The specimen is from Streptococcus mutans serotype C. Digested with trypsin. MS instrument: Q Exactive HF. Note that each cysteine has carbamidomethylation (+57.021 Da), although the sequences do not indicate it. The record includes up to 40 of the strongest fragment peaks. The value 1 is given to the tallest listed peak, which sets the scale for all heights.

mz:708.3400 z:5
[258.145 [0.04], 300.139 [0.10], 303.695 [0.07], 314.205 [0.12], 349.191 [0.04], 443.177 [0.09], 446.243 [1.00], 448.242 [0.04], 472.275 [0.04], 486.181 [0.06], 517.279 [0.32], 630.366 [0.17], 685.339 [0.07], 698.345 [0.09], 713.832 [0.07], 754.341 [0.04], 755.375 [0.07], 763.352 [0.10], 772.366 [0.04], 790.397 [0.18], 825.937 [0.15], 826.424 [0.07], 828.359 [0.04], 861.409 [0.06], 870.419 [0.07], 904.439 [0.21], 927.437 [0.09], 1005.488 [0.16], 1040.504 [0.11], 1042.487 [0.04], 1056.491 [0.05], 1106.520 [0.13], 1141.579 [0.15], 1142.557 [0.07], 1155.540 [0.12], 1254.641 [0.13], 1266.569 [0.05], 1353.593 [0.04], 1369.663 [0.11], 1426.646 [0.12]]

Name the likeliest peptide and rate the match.
TIVFNTNHDVLDGTETVISGASCTTNCLAPMAK
Estimated probability: 99%

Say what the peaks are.
y3 +MAK = 349.191 | y4 +P = 446.243 | y5 +A = 517.279 | y6 +L = 630.366 | y8 +NC = 904.439 | y9 +T = 1005.488 | y10 +T = 1106.520 | y11 +C = 1266.569 | y12 +S = 1353.593 | y20(2+) = 1056.491 | b3 +TIV = 314.205 | b7 = 790.397 | b9 +HD = 1042.487 | b10 +V = 1141.579 | b11 +L = 1254.641 | b12 +D = 1369.663 | b12(2+) = 685.339 | b14-18(2+) = 755.375 | b16-18(2+) = 870.419 | int(ISG) = 258.145 | int(APM) = 300.139

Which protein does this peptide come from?
Glyceraldehyde-3-phosphate dehydrogenase (gapC, Q8DVV3), residues 131 to 163.

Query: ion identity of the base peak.
That's y4 at m/z 446.243, in other words the last 4 residues (PMAK), charge 1+.

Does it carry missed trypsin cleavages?
Missed sites: 0.